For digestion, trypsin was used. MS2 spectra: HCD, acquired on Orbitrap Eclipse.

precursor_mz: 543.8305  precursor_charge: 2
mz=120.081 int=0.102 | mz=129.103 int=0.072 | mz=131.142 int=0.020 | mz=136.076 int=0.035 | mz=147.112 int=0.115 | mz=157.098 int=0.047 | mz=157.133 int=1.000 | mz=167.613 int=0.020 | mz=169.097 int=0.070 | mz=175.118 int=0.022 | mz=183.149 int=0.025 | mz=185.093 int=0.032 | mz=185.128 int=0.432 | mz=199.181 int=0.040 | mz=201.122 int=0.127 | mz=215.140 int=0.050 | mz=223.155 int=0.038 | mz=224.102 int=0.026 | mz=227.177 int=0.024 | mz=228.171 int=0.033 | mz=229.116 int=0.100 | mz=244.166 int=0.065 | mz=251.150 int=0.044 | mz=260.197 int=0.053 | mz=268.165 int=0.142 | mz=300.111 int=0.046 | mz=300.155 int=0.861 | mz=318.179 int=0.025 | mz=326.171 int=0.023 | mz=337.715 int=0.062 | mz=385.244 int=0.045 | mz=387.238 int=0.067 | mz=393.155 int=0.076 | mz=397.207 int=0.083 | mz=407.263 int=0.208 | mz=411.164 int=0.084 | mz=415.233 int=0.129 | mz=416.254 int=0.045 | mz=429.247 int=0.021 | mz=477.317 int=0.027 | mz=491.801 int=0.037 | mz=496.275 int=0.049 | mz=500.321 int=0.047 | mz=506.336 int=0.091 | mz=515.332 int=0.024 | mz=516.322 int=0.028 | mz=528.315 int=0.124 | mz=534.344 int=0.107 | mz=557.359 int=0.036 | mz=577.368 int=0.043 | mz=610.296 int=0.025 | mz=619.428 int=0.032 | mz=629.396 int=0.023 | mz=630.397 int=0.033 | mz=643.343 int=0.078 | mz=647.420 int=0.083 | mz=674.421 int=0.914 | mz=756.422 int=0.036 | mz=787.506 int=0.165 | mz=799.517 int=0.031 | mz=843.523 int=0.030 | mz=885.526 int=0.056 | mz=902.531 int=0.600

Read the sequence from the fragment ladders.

The precursor, m/z 543.8305 with charge state 2+, has neutral mass 1085.646 Da.

y ladder, starting at 19.018 for water plus a proton, read from the C-terminus:
y1 147.112: +128.094 = K
y2 260.197: +113.085 = L/I
y3 407.263: +147.066 = F
y4 506.336: +99.073 = V
y5 577.368: +71.032 = A
y6 674.421: +97.053 = P
y7 787.506: +113.085 = L/I
y8 902.531: +115.025 = D
What is left from the last y ion to MH+: 184.12 = perhaps A + L/I (order unknown)

Stepping through the b ions from the N-terminus, beginning from a proton (1.007):
b2 185.128: +184.121 = perhaps A + L/I (order unknown)
b3 300.155: +115.027 = D

Combined: (184.121 Da)DLPAVFLK. These steps give only the mass of each gap. L is written for L/I.

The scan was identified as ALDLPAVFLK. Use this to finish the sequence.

- AL: calculated 184.121, observed 184.121
The whole peptide comes to 1085.648 Da, against 1085.646 measured.

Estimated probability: 0.99
Fragment assignments:
120.081: immonium F
129.103: y1-H2O
147.112: y1
157.133: a2
169.097: internal PA
185.128: b2
201.122: internal LD-CO
229.116: internal LD
260.197: y2
268.165: internal PAV
300.155: b3
318.179: internal AVF
326.171: internal DLP
337.715: y6²⁺
397.207: internal DLPA
407.263: y3
415.233: internal PAVF
506.336: y4
528.315: internal PAVFL
577.368: y5
674.421: y6
787.506: y7
902.531: y8